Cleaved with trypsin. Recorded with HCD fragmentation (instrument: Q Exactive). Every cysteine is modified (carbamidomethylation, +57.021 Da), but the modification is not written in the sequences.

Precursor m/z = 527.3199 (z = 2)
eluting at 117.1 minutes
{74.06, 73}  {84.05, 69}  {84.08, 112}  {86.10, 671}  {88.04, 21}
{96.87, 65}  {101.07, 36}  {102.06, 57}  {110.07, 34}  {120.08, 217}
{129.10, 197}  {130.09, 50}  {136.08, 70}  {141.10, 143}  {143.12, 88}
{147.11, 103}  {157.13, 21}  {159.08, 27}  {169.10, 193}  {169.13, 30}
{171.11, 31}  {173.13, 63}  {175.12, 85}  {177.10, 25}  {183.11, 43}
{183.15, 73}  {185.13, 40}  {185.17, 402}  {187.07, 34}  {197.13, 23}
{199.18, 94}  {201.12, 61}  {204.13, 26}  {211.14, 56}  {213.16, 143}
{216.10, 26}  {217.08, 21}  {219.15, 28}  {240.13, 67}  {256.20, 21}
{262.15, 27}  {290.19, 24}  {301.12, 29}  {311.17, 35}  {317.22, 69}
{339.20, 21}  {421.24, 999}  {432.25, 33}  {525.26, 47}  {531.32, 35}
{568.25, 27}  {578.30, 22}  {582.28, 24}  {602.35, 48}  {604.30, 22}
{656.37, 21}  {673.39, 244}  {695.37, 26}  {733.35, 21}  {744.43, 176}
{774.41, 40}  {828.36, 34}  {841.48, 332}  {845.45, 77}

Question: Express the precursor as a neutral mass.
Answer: A neutral mass of 1052.625 Da follows from (m/z − 1.00728) × 2.

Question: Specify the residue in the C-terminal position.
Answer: Lysine (K).

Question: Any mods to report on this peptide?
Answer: No reportable modification.

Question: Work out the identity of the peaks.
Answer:
ion	m/z
y9++	421.24
imm. L/I	86.10
a2	185.17
y9	841.48
y7	673.39
y1-H2O	129.10
PA internal	169.10
y8	744.43
PA-CO internal	141.10
b2	213.16
imm. K-NH3	84.08
y1	147.11
AV-CO internal	143.12
IP-CO internal	183.15
y3	317.22
PAA internal	240.13
IP internal	211.14
y1-NH3	130.09
y6	602.35
PAAAVD internal	525.26
PAAA internal	311.17
y5	531.32
y4	432.25
AV internal	171.11
imm. D	88.04

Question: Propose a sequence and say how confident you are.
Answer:
* VIPAAAVDGLK, 99%

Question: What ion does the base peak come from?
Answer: The signal at m/z 421.24 is annotated y9++: the last 9 residues (PAAAVDGLK), charge 2+.